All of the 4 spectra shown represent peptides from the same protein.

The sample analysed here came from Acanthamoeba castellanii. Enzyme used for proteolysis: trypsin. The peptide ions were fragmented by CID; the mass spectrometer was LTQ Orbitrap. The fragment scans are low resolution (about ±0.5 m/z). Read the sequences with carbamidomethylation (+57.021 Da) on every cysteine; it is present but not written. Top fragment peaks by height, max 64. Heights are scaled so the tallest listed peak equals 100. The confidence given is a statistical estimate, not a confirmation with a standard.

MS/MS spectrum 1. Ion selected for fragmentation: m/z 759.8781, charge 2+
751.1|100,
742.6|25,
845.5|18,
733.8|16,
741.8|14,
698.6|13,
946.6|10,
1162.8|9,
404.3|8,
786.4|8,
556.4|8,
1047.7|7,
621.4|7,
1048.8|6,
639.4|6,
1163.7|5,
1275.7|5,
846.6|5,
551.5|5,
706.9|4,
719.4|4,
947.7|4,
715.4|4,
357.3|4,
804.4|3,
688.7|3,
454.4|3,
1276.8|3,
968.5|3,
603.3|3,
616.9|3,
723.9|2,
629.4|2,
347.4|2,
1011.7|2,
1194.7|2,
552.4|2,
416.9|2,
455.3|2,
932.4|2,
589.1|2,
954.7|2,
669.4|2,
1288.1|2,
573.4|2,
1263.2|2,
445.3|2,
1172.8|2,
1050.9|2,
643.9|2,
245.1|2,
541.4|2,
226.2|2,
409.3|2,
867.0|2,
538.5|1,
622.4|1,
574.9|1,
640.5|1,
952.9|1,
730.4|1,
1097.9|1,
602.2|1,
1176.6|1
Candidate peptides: {"QDLDTTFFFGSLK": "confident, 99%"}
Peaks accounted for: y3 at 347.4 | b3 at 357.3 | y4 at 404.3 | b4-H2O at 454.4 | y5 at 551.5 | y5 isotope at 552.4 | b5-NH3 at 556.4 | y11-H2O^2+ at 629.4 | y6 at 698.6 | precursor-H2O^2+ at 751.1 | b7-NH3 at 804.4 | y7 at 845.5 | y7 isotope at 846.6 | y8 at 946.6 | y8 isotope at 947.7 | b8 at 968.5 | y9 at 1047.7 | y9 isotope at 1048.8 | y10 at 1162.8 | y10 isotope at 1163.7 | y11 at 1275.7 | y11 isotope at 1276.8

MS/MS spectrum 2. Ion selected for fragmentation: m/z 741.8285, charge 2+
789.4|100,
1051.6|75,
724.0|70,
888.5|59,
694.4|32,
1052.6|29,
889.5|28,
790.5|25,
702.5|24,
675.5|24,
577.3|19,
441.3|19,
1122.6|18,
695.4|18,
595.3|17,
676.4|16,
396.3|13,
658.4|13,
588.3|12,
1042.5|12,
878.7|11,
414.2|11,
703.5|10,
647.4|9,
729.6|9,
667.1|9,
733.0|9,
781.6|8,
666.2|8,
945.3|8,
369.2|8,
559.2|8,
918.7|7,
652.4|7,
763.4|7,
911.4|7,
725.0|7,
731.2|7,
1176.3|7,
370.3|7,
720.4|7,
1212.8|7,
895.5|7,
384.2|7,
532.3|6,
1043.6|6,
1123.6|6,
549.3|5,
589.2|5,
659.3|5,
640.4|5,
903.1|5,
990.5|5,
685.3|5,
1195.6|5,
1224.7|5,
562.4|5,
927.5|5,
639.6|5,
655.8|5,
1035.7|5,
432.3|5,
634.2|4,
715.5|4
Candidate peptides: {"DGSTAYVSNFGLHD": "confident, 99%"}
Peaks accounted for: y3 at 384.2 | b5-H2O at 414.2 | b5 at 432.3 | y4 at 441.3 | b6-H2O at 577.3 | y5 at 588.3 | y5 isotope at 589.2 | b6 at 595.3 | b13^2+ or y13-H2O^2+ at 675.5 | y6-NH3 at 685.3 | b7 at 694.4 | b7 isotope at 695.4 | y6 at 702.5 | y6 isotope at 703.5 | precursor-H2O^2+ at 733.0 | b8-H2O at 763.4 | y7 at 789.4 | y7 isotope at 790.5 | y8 at 888.5 | y8 isotope at 889.5 | b9 at 895.5 | b10 at 1042.5 | b10 isotope at 1043.6 | y9 at 1051.6 | y9 isotope at 1052.6 | y10 at 1122.6 | y10 isotope at 1123.6 | b12-NH3 at 1195.6 | b12 at 1212.8

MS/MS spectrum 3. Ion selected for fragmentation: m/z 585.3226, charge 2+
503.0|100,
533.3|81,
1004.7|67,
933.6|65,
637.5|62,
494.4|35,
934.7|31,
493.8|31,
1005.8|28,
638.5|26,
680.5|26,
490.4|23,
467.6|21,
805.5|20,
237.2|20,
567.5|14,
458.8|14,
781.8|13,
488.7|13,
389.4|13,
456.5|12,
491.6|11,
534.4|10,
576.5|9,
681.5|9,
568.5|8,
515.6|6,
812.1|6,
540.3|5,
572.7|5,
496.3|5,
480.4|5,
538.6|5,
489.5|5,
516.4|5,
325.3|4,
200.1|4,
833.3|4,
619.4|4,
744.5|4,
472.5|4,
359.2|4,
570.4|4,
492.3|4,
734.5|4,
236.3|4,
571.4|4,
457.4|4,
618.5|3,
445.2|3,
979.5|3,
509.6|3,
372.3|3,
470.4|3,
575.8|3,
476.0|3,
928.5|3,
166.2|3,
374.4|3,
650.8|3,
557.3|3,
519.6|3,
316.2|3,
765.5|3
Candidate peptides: {"KLFTFPAGAAF": "confident, 99%"}
Peaks accounted for: y1 at 166.2 | y2 at 237.2 | b3-NH3 at 372.3 | b3 at 389.4 | b9^2+ at 467.6 | b4-H2O at 472.5 | b4 at 490.4 | b10^2+ at 503.0 | y6 at 533.3 | y6 isotope at 534.4 | precursor-H2O^2+ at 576.5 | b5-H2O at 619.4 | b5 at 637.5 | b5 isotope at 638.5 | y7 at 680.5 | y7 isotope at 681.5 | b6 at 734.5 | b7 at 805.5 | y9 at 928.5 | b9 at 933.6 | b9 isotope at 934.7 | b10 at 1004.7 | b10 isotope at 1005.8

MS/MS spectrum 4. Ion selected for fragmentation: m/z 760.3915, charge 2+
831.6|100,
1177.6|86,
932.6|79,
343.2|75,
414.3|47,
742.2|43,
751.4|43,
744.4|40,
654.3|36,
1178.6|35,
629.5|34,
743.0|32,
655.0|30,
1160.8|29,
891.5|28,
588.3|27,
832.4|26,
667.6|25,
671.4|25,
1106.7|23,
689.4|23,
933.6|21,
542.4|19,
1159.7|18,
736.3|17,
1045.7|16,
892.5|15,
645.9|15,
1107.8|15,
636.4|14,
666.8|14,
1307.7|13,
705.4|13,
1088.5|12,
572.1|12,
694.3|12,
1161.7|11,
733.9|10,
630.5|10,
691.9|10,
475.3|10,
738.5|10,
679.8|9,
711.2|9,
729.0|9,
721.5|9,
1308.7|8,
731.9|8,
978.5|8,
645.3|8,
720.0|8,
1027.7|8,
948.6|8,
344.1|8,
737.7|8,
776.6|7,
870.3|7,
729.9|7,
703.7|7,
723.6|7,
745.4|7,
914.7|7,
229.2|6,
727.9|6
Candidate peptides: {"LVFDLTSDSQAPAR": "confident, 99%"}
Peaks accounted for: y2-NH3 at 229.2 | y3 at 343.2 | y4 at 414.3 | b4 at 475.3 | y5 at 542.4 | b5 at 588.3 | y6 at 629.5 | y6 isotope at 630.5 | y12^2+ at 654.3 | b6-H2O at 671.4 | b6 at 689.4 | y7 at 744.4 | y7 isotope at 745.4 | precursor-H2O^2+ at 751.4 | b7 at 776.6 | y8 at 831.6 | y8 isotope at 832.4 | b8 at 891.5 | b8 isotope at 892.5 | y9-H2O at 914.7 | y9 at 932.6 | y9 isotope at 933.6 | b9 at 978.5 | y10-H2O at 1027.7 | y10 at 1045.7 | b10-H2O at 1088.5 | b10 at 1106.7 | b10 isotope at 1107.8 | b11-H2O at 1159.7 | y11 at 1160.8 | y11 isotope at 1161.7 | b11 at 1177.6 | b11 isotope at 1178.6 | y12 at 1307.7 | y12 isotope at 1308.7

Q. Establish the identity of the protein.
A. Leucine-binding protein domain-containing protein (ACA1_109120, L8GCL7).

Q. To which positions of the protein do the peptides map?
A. DGSTAYVSNFGLHD (67-80), KLFTFPAGAAF (105-115), LVFDLTSDSQAPAR (153-166), QDLDTTFFFGSLK (566-578).

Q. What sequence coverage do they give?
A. 9% of the sequence (52 out of 601 residues).